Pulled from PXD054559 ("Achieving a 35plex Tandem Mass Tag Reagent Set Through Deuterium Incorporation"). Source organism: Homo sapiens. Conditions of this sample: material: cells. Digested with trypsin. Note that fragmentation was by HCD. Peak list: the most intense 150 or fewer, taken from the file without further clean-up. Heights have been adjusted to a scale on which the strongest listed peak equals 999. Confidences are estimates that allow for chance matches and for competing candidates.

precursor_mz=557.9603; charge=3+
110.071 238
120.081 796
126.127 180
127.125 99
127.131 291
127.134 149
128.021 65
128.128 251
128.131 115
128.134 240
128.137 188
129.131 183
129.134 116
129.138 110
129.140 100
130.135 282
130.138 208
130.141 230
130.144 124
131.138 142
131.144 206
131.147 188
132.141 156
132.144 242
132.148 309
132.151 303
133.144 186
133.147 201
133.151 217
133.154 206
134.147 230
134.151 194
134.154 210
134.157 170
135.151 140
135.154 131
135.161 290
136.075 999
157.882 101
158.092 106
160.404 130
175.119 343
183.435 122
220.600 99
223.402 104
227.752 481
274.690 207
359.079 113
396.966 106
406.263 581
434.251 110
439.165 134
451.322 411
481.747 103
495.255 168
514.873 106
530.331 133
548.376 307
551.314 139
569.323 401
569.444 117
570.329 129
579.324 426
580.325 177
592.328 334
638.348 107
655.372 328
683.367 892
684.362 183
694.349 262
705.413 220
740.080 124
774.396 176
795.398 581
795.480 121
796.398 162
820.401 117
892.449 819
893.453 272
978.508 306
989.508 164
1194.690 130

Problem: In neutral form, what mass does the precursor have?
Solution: Result 1670.859 Da; calc: (m/z − 1.00728) × 3.

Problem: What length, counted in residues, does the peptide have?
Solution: Residues: 12.

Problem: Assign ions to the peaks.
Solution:
175.119  y1 +R
579.324  y5
694.349  y6 +D
795.398  y7 +T
892.449  y8 +P
989.508  y9 +P
495.255  y9²⁺
406.263  b1 +[+304.2071]-T
569.323  b2 +Y
683.367  b3 +N
978.508  b6 +PPT
158.092  y1-NH3
551.314  b2-H2O
655.372  a3
120.081  immonium F
136.075  immonium Y
126.127  tag reporter
127.125  tag reporter
127.131  tag reporter
127.134  tag reporter
128.128  tag reporter
128.131  tag reporter
128.134  tag reporter
128.137  tag reporter
129.131  tag reporter
129.134  tag reporter
129.138  tag reporter
129.140  tag reporter
130.135  tag reporter
130.138  tag reporter
130.141  tag reporter
130.144  tag reporter
131.138  tag reporter
131.144  tag reporter
131.147  tag reporter
132.141  tag reporter
132.144  tag reporter
132.148  tag reporter
132.151  tag reporter
133.144  tag reporter
133.147  tag reporter
133.151  tag reporter
133.154  tag reporter
134.147  tag reporter
134.151  tag reporter
134.154  tag reporter
134.157  tag reporter
135.151  tag reporter
135.154  tag reporter
135.161  tag reporter
570.329  b2 M+1
580.325  y5 M+1
796.398  y7 M+1
893.453  y8 M+1

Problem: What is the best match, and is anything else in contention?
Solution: {"[+304.2071]-TYNPPTDFSGLR": 0.99}

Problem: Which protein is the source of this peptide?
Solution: Zinc finger FYVE domain-containing protein 1 (ZFYVE1, Q9HBF4), residues 364 to 375.

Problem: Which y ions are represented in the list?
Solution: y1, y5, y6, y7, y8 and y9.

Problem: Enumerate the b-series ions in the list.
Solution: b1, b2, b3 and b6.

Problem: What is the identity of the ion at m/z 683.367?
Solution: The peak at m/z 683.367 is assigned to b3, which represents the first 3 residues (TYN), charge 1+.